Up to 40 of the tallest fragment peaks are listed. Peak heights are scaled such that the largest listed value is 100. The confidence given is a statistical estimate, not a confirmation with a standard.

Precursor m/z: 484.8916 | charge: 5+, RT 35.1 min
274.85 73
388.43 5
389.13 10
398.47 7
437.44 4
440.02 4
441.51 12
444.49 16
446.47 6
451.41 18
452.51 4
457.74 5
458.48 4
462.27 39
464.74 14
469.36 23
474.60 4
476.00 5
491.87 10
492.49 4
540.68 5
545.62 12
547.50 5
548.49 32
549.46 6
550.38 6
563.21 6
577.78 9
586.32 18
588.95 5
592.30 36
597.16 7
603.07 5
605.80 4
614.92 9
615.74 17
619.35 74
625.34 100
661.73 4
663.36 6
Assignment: IELHGK[+304.2071]PIEVEHSVPK[+304.2071] [confident, 99%]
Formula: C98[13C]14H184N24[15N]4O30; Intensity explained: 50%; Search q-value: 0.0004; Precursor neutral mass: 2419.422 Da; Residues whose order the peaks leave open: I1-G5, P7-I8, V10-S13
Peaks accounted for: 274.85: y2(2+); 441.51: b9(3+); 451.41: y1; 452.51: y1 13C; 491.87: b6(2+); 548.49: y2; 549.46: y2 13C; 550.38: b5; 592.30: b13(3+); 597.16: b8(2+); 614.92: y8(2+); 625.34: b14(3+)

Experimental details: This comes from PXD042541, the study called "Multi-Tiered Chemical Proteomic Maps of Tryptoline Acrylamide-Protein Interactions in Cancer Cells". The specimen is from Homo sapiens. Sample details: strain: Ramos; material: cells. The protein sample was treated with trypsin for digestion. These are CID spectra. MS2 resolution: low (0.5 m/z tolerance).